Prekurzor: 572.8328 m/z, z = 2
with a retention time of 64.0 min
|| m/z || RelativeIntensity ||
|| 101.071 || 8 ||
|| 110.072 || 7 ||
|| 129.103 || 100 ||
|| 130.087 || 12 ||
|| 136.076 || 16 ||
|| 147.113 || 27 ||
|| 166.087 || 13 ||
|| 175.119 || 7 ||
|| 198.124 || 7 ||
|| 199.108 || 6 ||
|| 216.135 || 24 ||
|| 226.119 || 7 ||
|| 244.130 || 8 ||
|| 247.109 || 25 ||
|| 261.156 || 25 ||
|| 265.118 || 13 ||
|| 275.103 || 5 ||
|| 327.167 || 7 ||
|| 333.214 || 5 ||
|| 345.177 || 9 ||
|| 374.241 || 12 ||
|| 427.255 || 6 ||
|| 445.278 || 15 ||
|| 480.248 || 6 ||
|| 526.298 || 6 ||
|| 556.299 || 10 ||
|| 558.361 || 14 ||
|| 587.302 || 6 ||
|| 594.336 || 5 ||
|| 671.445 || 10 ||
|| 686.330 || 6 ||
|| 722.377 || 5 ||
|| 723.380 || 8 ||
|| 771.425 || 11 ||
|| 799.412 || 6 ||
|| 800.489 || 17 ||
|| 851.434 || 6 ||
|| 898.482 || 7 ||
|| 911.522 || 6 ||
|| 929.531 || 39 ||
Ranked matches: {"SKEEILAINK": 0.99}
Mods: none
Theoretical neutral mass: 1143.6499 Da
Mass error: +1.0 ppm
Backbone bonds with an ion: 8 of 9
Species: Homo sapiens
Order taken from the database: S1-K2
Ions assigned: 129.103 -> y1-H2O, 130.087 -> y1-NH3, 147.113 -> y1, 198.124 -> b2-H2O, 199.108 -> b2-NH3, 216.135 -> b2, 244.130 -> y2-NH3, 261.156 -> y2, 327.167 -> b3-H2O, 345.177 -> b3, 374.241 -> y3, 427.255 -> int(EILA), 445.278 -> y4, 558.361 -> y5, 587.302 -> b5, 671.445 -> y6, 771.425 -> b7, 800.489 -> y7, 911.522 -> y8-H2O, 929.531 -> y8

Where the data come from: Organism(s): Homo sapiens. Conditions of this sample: material: stimulated saliva; extract: LysC and trypsin digest; method: nano-LC C18 reversed phase, Q Exactive HF, top12 DDA HCD. Digest: trypsin. The fragments were produced by HCD.